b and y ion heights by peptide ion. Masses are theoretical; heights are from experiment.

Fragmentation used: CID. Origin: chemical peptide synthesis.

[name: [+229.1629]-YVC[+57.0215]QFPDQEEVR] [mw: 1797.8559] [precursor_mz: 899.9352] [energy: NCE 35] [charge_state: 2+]
|MZ|rel. int.|assignment|
|:-:|:-:|:-:|
|274.187|10|y2|
|393.234|23|b1|
|403.230|8|y3|
|492.302|23|b2|
|532.273|3|y4|
|652.333|14|b3|
|660.331|94|y5|
|775.358|4|y6|
|780.391|37|b4|
|872.411|49|y7|
|927.460|56|b5|
|1019.479|21|y8|
|1024.512|1|b6|
|1139.539|100|b7|
|1147.538|9|y9|
|1267.598|6|b8|
|1307.568|33|y10|
|1396.641|11|b9|
|1406.637|28|y11|
|1525.683|23|b10|
|1624.751|12|b11|

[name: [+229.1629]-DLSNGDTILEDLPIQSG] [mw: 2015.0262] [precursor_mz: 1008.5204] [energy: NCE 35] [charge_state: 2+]
|MZ|rel. int.|assignment|
|:-:|:-:|:-:|
|291.130|1|y3|
|345.197|2|b1|
|458.281|1|b2|
|501.267|48|y5|
|545.313|2|b3|
|614.351|10|y6|
|659.356|5|b4|
|729.378|10|y7|
|831.405|4|b6|
|858.420|13|y8|
|932.452|4|b7|
|971.504|100|y9|
|1045.536|37|b8|
|1084.589|3|y10|
|1158.620|27|b9|
|1185.636|2|y11|
|1287.663|24|b10|
|1357.685|3|y13|
|1402.690|9|b11|
|1471.728|2|y14|
|1515.774|90|b12|
|1671.844|1|y16|
|1725.911|11|b14|

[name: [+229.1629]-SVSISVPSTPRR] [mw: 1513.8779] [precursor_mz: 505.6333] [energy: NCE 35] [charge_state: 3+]
|MZ|rel. int.|assignment|
|:-:|:-:|:-:|
|175.119|7|y1|
|214.640|2|y3++|
|265.164|2|y4++|
|317.202|4|b1|
|331.220|1|y2|
|357.206|100|y6++|
|406.741|8|y7++|
|416.271|9|b2|
|428.273|13|y3|
|529.320|4|y4|
|550.315|2|y10++|
|599.849|8|y11++|
|616.387|25|b4|
|670.890|14|b11++|
|703.419|43|b5|
|713.405|51|y6|
|802.487|22|b6|
|899.540|1|b7|